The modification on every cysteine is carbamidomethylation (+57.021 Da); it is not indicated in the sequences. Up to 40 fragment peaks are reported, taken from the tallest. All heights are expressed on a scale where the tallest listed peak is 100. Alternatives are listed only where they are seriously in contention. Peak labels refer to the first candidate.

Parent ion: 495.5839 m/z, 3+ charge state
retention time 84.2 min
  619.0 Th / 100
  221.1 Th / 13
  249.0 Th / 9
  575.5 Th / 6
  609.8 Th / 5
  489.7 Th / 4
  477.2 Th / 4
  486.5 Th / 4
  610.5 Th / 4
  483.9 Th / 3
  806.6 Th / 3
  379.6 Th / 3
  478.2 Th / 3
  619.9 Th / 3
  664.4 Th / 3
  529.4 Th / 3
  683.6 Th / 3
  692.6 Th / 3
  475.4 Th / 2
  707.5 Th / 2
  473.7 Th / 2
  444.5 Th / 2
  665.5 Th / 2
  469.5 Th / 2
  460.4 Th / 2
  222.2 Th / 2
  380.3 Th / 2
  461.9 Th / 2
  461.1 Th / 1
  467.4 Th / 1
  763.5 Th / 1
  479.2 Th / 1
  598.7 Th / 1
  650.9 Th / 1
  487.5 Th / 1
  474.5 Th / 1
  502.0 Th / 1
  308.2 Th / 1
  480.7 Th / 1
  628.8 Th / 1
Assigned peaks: y6++ 379.6 | y9++ +FDE 575.5 | y10++ +S 619.0 | y11++ +F 692.6 | b2 +TF 249.0 | y10-H2O++ 609.8 | a2 221.1 | prec-H2O+++ 489.7
Peptide call: TFSFDEVKDQIR, probability 99%
Mods: none; Chemical formula: C66H101N17O22; Monoisotopic mass: 1483.7307 Da; Error: -0.6 ppm; Explained intensity: 68%; Bond coverage: 4 of 11; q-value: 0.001; Order taken from the database: F4-E6, V7-R12

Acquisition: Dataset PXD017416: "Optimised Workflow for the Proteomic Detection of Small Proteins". organism=Bacillus subtilis subsp. subtilis str. 168. Sample details: strain: 168 trp+; material: cells; extract: trypsin digest; method: LTQ Orbitrap Elite, CID. Enzyme used for proteolysis: trypsin. MS2 fragmentation method: CID. Fragment m/z values are accurate only to about 0.5.